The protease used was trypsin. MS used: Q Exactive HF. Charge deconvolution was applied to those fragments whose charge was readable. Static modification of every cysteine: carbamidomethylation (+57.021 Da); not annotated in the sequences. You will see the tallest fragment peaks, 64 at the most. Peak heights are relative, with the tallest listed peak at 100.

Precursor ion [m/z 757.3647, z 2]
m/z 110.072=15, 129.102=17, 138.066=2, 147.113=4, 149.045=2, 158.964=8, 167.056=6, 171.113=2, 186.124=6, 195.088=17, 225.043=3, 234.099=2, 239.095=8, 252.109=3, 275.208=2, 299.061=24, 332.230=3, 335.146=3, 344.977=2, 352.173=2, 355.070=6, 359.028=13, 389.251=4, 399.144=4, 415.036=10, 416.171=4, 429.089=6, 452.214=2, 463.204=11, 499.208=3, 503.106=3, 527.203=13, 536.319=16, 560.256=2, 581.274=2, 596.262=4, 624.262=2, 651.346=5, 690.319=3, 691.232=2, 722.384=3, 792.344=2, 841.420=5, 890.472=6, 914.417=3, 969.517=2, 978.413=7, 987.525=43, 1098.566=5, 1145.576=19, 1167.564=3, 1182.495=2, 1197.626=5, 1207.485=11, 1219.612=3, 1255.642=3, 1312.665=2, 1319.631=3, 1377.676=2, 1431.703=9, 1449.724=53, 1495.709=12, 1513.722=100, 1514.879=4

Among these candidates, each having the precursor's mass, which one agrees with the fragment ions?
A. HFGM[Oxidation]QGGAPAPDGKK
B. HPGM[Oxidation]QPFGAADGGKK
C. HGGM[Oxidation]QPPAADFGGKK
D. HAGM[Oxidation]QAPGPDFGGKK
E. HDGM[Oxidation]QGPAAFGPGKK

C, peptide HGGM[Oxidation]QPPAADFGGKK. The counts of b and y ions that match are 4 for A, 5 for B, 17 for C, 8 for D and 4 for E.

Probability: 99%
Fragment assignments: [(1513.722, "precursor"), (987.525, "y10"), (129.102, "y1-H2O"), (195.088, "b2"), (536.319, "y5"), (110.072, "imm. H"), (527.203, "b5"), (463.204, "b5-CH4SO"), (978.413, "b10"), (890.472, "y9"), (651.346, "y6"), (1098.566, "y11-NH3"), (147.113, "y1"), (399.144, "b4"), (389.251, "y4"), (252.109, "b3"), (722.384, "y7"), (335.146, "b4-CH4SO"), (499.208, "a5"), (914.417, "b10-CH4SO"), (332.230, "y3"), (1319.631, "y13"), (1255.642, "y13-CH4SO"), (452.214, "int(PPAAD)"), (792.344, "b8"), (275.208, "y2"), (234.099, "b3-H2O"), (1182.495, "b12"), (1312.665, "y14-CH4SO"), (560.256, "b6-CH4SO"), (969.517, "y10-H2O")]